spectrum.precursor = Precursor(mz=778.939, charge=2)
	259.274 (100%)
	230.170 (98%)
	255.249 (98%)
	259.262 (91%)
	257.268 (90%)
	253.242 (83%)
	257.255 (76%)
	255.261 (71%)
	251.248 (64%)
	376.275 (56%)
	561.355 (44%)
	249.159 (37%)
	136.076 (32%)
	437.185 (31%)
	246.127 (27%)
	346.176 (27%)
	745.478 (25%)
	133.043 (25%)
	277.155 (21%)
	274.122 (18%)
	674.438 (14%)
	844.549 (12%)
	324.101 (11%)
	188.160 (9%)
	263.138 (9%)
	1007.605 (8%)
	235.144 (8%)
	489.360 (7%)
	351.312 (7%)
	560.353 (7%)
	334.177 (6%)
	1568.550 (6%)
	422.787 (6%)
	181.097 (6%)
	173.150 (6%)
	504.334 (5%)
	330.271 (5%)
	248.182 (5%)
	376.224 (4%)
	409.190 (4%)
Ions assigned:
cleaved tag: 230.170
y1: 376.275
y3: 561.355
a2: 249.159
Imm-Y: 136.076
b3: 437.185
y5: 745.478
Imm-C(cam): 133.043
b2: 277.155
y4: 674.438
y6: 844.549
y7: 1007.605
int. YVA: 334.177
y2: 504.334
int. IYV: 376.224
a3: 409.190
Sequences that fit:
* LYC(cam)IYVAIGQK(tmt) (prob. 99%)
PTMs: carbamidomethylation on C3 and a TMT 6/10/11-plex tag on K11; Chemical formula: C70[13C]4H118N15[15N]O18S; Intensity explained: 34%; Bond coverage: 9 of 10; Source protein: ATP synthase subunit alpha (MGAL_10B056553, A0A8B6CRC1); Residues: 240-250; Species: Mytilus galloprovincialis

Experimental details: Species sampled: Mytilus galloprovincialis. Experimental condition: material: oocytes; multiplexed conditions: seawater control, DMSO 1.5 M, ethylene glycol 1.5 M, each cryoprotectant with flash freezing or monitored slow freezing; fraction: 6. The protease used was trypsin. Which instrument? LTQ Orbitrap Elite.